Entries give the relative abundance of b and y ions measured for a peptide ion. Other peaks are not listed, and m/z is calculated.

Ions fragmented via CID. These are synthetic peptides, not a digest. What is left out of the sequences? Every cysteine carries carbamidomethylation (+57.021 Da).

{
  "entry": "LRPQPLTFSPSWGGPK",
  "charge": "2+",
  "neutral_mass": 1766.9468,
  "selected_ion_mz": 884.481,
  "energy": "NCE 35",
  "m_z": [270.192, 301.187, 358.208, 367.245, 408.206, 477.282, 495.304, 544.288, 569.324, 592.357, 612.840, 631.320, 637.332, 701.362, 705.441, 705.880, 728.373, 734.391, 749.888, 762.902, 806.488, 811.428, 815.405, 827.939, 953.557, 962.473, 1040.589, 1063.521, 1137.641, 1176.605, 1224.674, 1273.658, 1401.716, 1410.753, 1467.774, 1498.769, 1524.796, 1621.849],
  "I": [122, 193, 381, 15, 15, 4, 193, 309, 18, 32, 17, 113, 55, 17, 234, 234, 999, 32, 97, 110, 527, 376, 627, 119, 453, 283, 696, 337, 48, 38, 261, 807, 11, 503, 479, 946, 668, 20],
  "annotation": ["b2", "y3", "y4", "b3", "y8(2+)", "b8(2+)", "b4", "y5", "b10(2+)", "b5", "b11(2+)", "y6", "y12(2+)", "y13(2+)", "b6", "b12(2+)", "y7", "b13(2+)", "y14(2+)", "b14(2+)", "b7", "b15(2+)", "y8", "y15(2+)", "b8", "y9", "b9", "y10", "b10", "y11", "b11", "y12", "y13", "b12", "b13", "y14", "b14", "b15"]
}

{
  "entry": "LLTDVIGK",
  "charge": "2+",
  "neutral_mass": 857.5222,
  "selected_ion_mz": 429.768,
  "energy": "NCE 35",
  "m_z": [147.113, 204.134, 227.175, 266.160, 316.684, 317.218, 328.223, 373.226, 416.287, 443.250, 531.314, 542.318, 632.361, 655.403, 712.424, 745.445],
  "I": [3, 32, 356, 1, 5, 16, 25, 6, 15, 6, 46, 12, 999, 27, 7, 51],
  "annotation": ["y1", "y2", "b2", "y5(2+)", "y6(2+)", "y3", "b3", "y7(2+)", "y4", "b4", "y5", "b5", "y6", "b6", "b7", "y7"]
}

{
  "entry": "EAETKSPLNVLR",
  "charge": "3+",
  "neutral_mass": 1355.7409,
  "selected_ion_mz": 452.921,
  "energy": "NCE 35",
  "m_z": [175.119, 194.139, 201.087, 251.161, 280.140, 288.203, 307.703, 323.656, 330.130, 356.229, 372.182, 387.271, 399.745, 428.724, 431.177, 463.793, 485.746, 501.314, 514.317, 535.280, 559.272, 578.838, 614.356, 614.398, 646.304, 711.451, 798.483, 856.441],
  "I": [15, 17, 21, 144, 1, 237, 7, 2, 7, 136, 3, 214, 175, 7, 11, 440, 4, 999, 337, 4, 3, 187, 32, 32, 3, 23, 9, 1],
  "annotation": ["y1", "y3(2+)", "b2", "y4(2+)", "b5(2+)", "y2", "y5(2+)", "b6(2+)", "b3", "y6(2+)", "b7(2+)", "y3", "y7(2+)", "b8(2+)", "b4", "y8(2+)", "b9(2+)", "y4", "y9(2+)", "b10(2+)", "b5", "y10(2+)", "y11(2+)", "y5", "b6", "y6", "y7", "b8"]
}

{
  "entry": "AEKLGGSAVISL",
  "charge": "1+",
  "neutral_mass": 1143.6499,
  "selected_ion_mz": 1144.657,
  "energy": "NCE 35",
  "m_z": [329.182, 431.286, 442.266, 499.287, 502.324, 556.309, 589.356, 643.341, 646.377, 703.398, 714.378, 813.446, 816.483, 926.531, 944.578, 1013.563, 1073.620],
  "I": [2, 3, 20, 40, 9, 51, 11, 82, 5, 21, 152, 495, 51, 999, 148, 427, 15],
  "annotation": ["b3", "y4", "b4", "b5", "y5", "b6", "y6", "b7", "y7", "y8", "b8", "b9", "y9", "b10", "y10", "b11", "y11"]
}

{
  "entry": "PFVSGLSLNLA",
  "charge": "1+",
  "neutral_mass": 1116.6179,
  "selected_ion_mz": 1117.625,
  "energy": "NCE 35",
  "m_z": [344.197, 430.266, 431.229, 488.250, 517.298, 601.334, 630.382, 687.404, 688.366, 774.436, 801.451, 873.504, 915.493, 1020.572, 1028.578],
  "I": [11, 6, 14, 18, 4, 152, 10, 28, 79, 64, 113, 28, 317, 1, 999],
  "annotation": ["b3", "y4", "b4", "b5", "y5", "b6", "y6", "y7", "b7", "y8", "b8", "y9", "b9", "y10", "b10"]
}

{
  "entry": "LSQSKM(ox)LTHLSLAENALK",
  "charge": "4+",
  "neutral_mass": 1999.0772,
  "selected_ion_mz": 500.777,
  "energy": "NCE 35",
  "m_z": [147.113, 166.121, 201.123, 223.142, 260.197, 287.663, 323.182, 329.182, 331.234, 346.176, 348.183, 365.877, 379.724, 385.878, 399.559, 414.889, 416.214, 423.240, 437.254, 445.277, 453.242, 476.262, 479.782, 486.266, 519.276, 521.771, 544.309, 548.311, 557.291, 557.975, 574.320, 578.313, 580.970, 598.835, 600.661, 618.664, 621.829, 629.672, 645.357, 655.377, 678.371, 691.344, 713.890, 728.895, 758.441, 778.411, 792.943, 804.428, 835.433, 836.459, 845.473, 870.951, 900.488, 905.476, 958.557, 1042.535, 1095.616, 1155.619],
  "I": [12, 2, 70, 10, 28, 5, 34, 19, 38, 34, 9, 13, 37, 42, 14, 131, 54, 35, 41, 153, 42, 90, 151, 144, 22, 135, 24, 26, 46, 119, 196, 39, 37, 46, 610, 52, 107, 999, 171, 44, 317, 14, 236, 32, 64, 83, 5, 7, 19, 43, 47, 21, 3, 5, 7, 1, 1, 1],
  "annotation": ["y1", "y3(2+)", "b2", "y4(2+)", "y2", "y5(2+)", "y6(2+)", "b3", "y3", "b6(2+)", "b9(3+)", "y10(3+)", "y7(2+)", "b10(3+)", "y11(3+)", "b11(3+)", "b4", "y8(2+)", "y12(3+)", "y4", "b8(2+)", "b13(3+)", "y9(2+)", "y13(3+)", "b14(3+)", "b9(2+)", "b5", "y10(2+)", "b15(3+)", "y15(3+)", "y5", "b10(2+)", "b16(3+)", "y11(2+)", "y16(3+)", "b17(3+)", "b11(2+)", "y17(3+)", "y6", "y12(2+)", "b12(2+)", "b6", "b13(2+)", "y13(2+)", "y7", "b14(2+)", "y14(2+)", "b7", "b15(2+)", "y15(2+)", "y8", "b16(2+)", "y16(2+)", "b8", "y9", "b9", "y10", "b10"]
}

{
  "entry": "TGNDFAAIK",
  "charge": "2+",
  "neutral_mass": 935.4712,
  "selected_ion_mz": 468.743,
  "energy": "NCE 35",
  "m_z": [147.113, 159.076, 201.639, 260.197, 273.119, 275.173, 331.234, 332.687, 388.146, 389.708, 402.271, 418.219, 535.215, 549.340, 606.252, 664.366, 677.289, 778.409, 790.373, 835.431],
  "I": [169, 214, 2, 210, 79, 2, 254, 45, 251, 221, 289, 43, 54, 526, 54, 588, 89, 999, 216, 289],
  "annotation": ["y1", "b2", "y4(2+)", "y2", "b3", "y5(2+)", "y3", "y6(2+)", "b4", "y7(2+)", "y4", "y8(2+)", "b5", "y5", "b6", "y6", "b7", "y7", "b8", "y8"]
}

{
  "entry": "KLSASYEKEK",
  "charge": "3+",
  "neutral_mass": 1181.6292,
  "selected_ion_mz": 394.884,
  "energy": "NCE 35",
  "m_z": [147.113, 202.629, 242.186, 244.147, 276.155, 329.218, 390.200, 400.255, 404.250, 427.716, 471.232, 487.287, 518.769, 527.774, 533.293, 650.351, 696.356, 779.393, 783.388, 854.425, 941.457],
  "I": [142, 59, 70, 54, 95, 34, 56, 48, 45, 46, 315, 169, 339, 999, 145, 34, 34, 15, 20, 12, 12],
  "annotation": ["y1", "y3(2+)", "b2", "b5(2+)", "y2", "b3", "b7(2+)", "b4", "y3", "y7(2+)", "y8(2+)", "b5", "b9(2+)", "y9(2+)", "y4", "b6", "y5", "b7", "y6", "y7", "y8"]
}

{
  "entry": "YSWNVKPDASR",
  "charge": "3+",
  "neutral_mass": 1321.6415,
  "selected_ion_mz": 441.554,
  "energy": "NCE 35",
  "m_z": [167.098, 175.119, 251.103, 262.151, 273.138, 333.188, 337.185, 386.719, 389.698, 437.182, 443.741, 448.215, 495.738, 531.256, 545.268, 551.225, 574.772, 580.296, 650.293, 673.363, 772.431, 778.388, 886.474, 1061.505],
  "I": [2, 31, 305, 6, 211, 161, 192, 129, 35, 2, 12, 34, 14, 15, 538, 41, 4, 999, 93, 55, 14, 15, 3, 1],
  "annotation": ["y3(2+)", "y1", "b2", "y2", "y5(2+)", "y3", "y6(2+)", "y7(2+)", "b6(2+)", "b3", "y8(2+)", "y4", "b8(2+)", "b9(2+)", "y5", "b4", "b10(2+)", "y10(2+)", "b5", "y6", "y7", "b6", "y8", "b9"]
}

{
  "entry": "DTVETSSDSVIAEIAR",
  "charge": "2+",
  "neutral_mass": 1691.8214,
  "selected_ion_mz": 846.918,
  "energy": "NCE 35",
  "m_z": [246.156, 316.150, 359.240, 445.193, 487.269, 488.283, 530.785, 546.241, 559.320, 624.825, 633.273, 672.404, 689.346, 720.305, 738.881, 771.472, 789.404, 835.332, 858.504, 922.364, 973.531, 1021.432, 1060.563, 1134.516, 1147.595, 1205.553, 1248.643, 1334.596, 1377.686, 1447.680, 1476.754, 1518.717],
  "I": [57, 30, 293, 136, 12, 540, 3, 154, 996, 26, 84, 999, 84, 51, 174, 238, 33, 127, 297, 111, 363, 226, 558, 414, 606, 273, 490, 208, 202, 175, 7, 68],
  "annotation": ["y2", "b3", "y3", "b4", "y9(2+)", "y4", "y10(2+)", "b5", "y5", "y12(2+)", "b6", "y6", "y13(2+)", "b7", "y14(2+)", "y7", "y15(2+)", "b8", "y8", "b9", "y9", "b10", "y10", "b11", "y11", "b12", "y12", "b13", "y13", "b14", "y14", "b15"]
}

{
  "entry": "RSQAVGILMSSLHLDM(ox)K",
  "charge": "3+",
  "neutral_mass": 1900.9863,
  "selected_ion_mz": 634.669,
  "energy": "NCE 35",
  "m_z": [205.091, 222.122, 244.140, 271.656, 294.148, 300.167, 330.163, 356.709, 372.199, 386.705, 409.175, 413.251, 430.221, 443.236, 473.737, 478.771, 522.259, 522.287, 539.257, 542.305, 565.803, 595.799, 599.326, 652.341, 659.318, 680.852, 690.874, 712.410, 730.386, 747.417, 765.905, 772.402, 804.930, 825.494, 859.434, 873.450, 878.448, 946.466, 956.535, 1043.567, 1077.507, 1130.599, 1190.591, 1243.683, 1360.696],
  "I": [2, 1, 8, 2, 192, 14, 32, 43, 7, 27, 65, 89, 27, 18, 63, 61, 127, 127, 81, 63, 16, 73, 142, 6, 119, 12, 163, 252, 9, 133, 9, 59, 999, 215, 79, 17, 126, 113, 36, 18, 70, 16, 13, 35, 1],
  "annotation": ["y3(2+)", "b4(2+)", "b2", "b5(2+)", "y2", "b6(2+)", "y5(2+)", "b7(2+)", "b3", "y6(2+)", "y3", "b8(2+)", "y7(2+)", "b4", "y8(2+)", "b9(2+)", "y4", "b10(2+)", "y9(2+)", "b5", "b11(2+)", "y10(2+)", "b6", "y11(2+)", "y5", "y12(2+)", "b13(2+)", "b7", "y13(2+)", "b14(2+)", "y14(2+)", "y6", "b15(2+)", "b8", "y7", "y16(2+)", "b16(2+)", "y8", "b9", "b10", "y9", "b11", "y10", "b12", "y12"]
}

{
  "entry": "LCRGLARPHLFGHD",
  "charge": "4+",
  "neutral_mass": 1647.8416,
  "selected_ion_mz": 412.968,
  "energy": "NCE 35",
  "m_z": [134.045, 136.055, 215.615, 238.100, 242.450, 244.126, 271.104, 274.122, 276.494, 294.642, 300.668, 308.845, 328.125, 336.187, 350.514, 354.531, 363.172, 388.209, 392.226, 407.216, 414.237, 430.223, 441.249, 459.250, 460.256, 462.763, 475.194, 487.245, 489.749, 505.942, 512.593, 525.267, 531.293, 581.809, 587.835, 588.278, 600.329, 610.320, 661.369, 671.366, 688.371, 689.880, 725.337, 768.386, 822.389, 827.467, 924.520, 1049.528],
  "I": [16, 1, 5, 4, 1, 4, 34, 6, 3, 110, 12, 2, 68, 2, 8, 84, 10, 7, 40, 7, 1, 6, 8, 160, 60, 16, 194, 21, 10, 40, 999, 91, 773, 12, 74, 74, 4, 13, 28, 2, 2, 71, 1, 1, 6, 1, 1, 1],
  "annotation": ["y1", "y2(2+)", "b3(2+)", "y4(2+)", "y6(3+)", "b4(2+)", "y2", "b2", "b7(3+)", "y5(2+)", "b5(2+)", "b8(3+)", "y3", "b6(2+)", "y9(3+)", "b9(3+)", "y6(2+)", "y10(3+)", "b10(3+)", "y11(3+)", "b7(2+)", "b3", "b11(3+)", "y12(3+)", "b12(3+)", "b8(2+)", "y4", "b4", "y8(2+)", "b13(3+)", "y13(3+)", "y9(2+)", "b9(2+)", "y10(2+)", "b10(2+)", "y5", "b5", "y11(2+)", "b11(2+)", "b6", "y12(2+)", "b12(2+)", "y6", "y13(2+)", "y7", "b7", "b8", "y9"]
}